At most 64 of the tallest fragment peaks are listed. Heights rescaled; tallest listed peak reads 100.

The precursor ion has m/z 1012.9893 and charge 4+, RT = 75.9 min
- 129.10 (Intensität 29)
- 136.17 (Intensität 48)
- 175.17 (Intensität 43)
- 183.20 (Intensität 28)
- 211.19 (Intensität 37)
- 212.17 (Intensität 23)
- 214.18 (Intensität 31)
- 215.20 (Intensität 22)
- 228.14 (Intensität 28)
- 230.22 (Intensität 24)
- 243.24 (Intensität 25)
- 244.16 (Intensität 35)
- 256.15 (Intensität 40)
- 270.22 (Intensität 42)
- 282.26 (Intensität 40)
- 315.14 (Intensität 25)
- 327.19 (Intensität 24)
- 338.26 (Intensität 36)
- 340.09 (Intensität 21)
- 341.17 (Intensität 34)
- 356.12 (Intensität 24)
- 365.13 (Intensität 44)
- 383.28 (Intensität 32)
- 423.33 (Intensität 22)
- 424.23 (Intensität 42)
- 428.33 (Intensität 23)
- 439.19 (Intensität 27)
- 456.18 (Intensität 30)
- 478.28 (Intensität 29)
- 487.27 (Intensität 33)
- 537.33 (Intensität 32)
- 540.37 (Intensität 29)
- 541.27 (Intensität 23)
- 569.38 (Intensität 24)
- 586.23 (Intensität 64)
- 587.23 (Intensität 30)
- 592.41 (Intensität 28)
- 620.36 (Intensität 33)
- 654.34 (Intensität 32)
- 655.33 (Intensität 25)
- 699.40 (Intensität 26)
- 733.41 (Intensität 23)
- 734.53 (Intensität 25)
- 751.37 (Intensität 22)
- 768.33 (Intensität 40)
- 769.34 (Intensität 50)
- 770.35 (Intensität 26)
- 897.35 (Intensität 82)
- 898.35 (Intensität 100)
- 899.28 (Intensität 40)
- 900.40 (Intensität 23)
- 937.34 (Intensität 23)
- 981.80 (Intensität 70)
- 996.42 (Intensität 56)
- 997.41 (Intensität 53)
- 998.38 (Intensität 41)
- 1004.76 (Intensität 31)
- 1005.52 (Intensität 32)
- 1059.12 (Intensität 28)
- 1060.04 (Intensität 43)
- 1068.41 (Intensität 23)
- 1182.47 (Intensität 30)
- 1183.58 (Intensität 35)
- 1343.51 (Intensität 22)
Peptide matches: {"KTPGNATIDVNAPGTPLATLPGDATSYEDNAVENNTTYR": "strong"}
Modified residues: none; Formula: C172H270N48O65; Calculated mass: 4047.9298 Da; Error: -0.4 ppm; Intensity explained: 32%; Cleavages seen: 14 of 38; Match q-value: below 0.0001; Protein match: Putative virion structural protein 16 (SPN3US_0150, G5DEP3); Species: Salmonella phage; Measured neutral mass: 4047.928 Da; Stretches of unproven order: K1-T2, G4-A6, T7-D9, V10-A12, P13-L20, P21-A31
Annotated peaks:
  136.17 imm. Y
  175.17 y1
  230.22 b2
  327.19 b3
  338.26 y2
  356.12 a4
  439.19 y3
  540.37 y4
  569.38 b6
  654.34 y5
  751.37 y6-NH3
  768.33 y6
  897.35 y7
  898.35 b9
  899.28 b9 13C
  996.42 y8
  1059.12 y19++
  1182.47 b12

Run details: Sample from Salmonella phage SPN3US. Recorded for this sample: material: cells; medium: M9CA medium with glucose. Proteolytic enzyme: trypsin. Instrument of acquisition: Orbitrap Fusion Lumos. The fragment scans are low resolution (about ±0.5 m/z).